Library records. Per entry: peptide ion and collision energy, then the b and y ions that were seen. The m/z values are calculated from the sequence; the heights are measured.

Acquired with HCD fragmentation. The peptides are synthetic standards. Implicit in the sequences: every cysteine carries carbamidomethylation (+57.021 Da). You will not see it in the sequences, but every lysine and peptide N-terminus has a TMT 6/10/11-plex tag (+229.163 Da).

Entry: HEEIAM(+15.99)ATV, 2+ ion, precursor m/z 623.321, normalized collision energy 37
118.086,4 = y(1)
219.134,24 = y(2)
290.171,2 = y(3)
367.229,13 = b(1)
369.703,71 = b(4)(2+)
405.221,100 = b(5)(2+)
478.739,57 = b(6)(2+)
496.272,15 = b(2)
514.258,2 = b(7)(2+)
625.314,81 = b(3)
738.398,49 = b(4)
809.435,70 = b(5)
956.471,14 = b(6)
1027.508,4 = b(7)

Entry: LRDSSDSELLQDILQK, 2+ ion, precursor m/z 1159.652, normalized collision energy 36
343.254,29 = b(1)
376.276,100 = y(1)
499.355,11 = b(2)
504.334,44 = y(2)
614.382,22 = b(3)
617.418,33 = y(3)
673.362,5 = b(10)(2+)
701.414,28 = b(4)
730.502,45 = y(4)
788.446,31 = b(5)
794.904,17 = b(12)(2+)
845.529,14 = y(5)
903.473,78 = b(6)
1086.672,6 = y(7)
1119.548,12 = b(8)
1199.756,6 = y(8)
1232.632,5 = b(9)
1415.831,17 = y(10)
1588.802,16 = b(12)

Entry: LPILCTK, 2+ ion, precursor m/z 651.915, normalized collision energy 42
343.254,100 = b(1)
376.276,31 = y(1)
440.307,11 = b(2)
477.323,32 = y(2)
480.791,2 = y(6)(2+)
553.391,13 = b(3)
637.354,45 = y(3)
666.475,7 = b(4)
750.438,36 = y(4)
826.506,3 = b(5)
863.522,8 = y(5)
927.553,1 = b(6)
960.575,49 = y(6)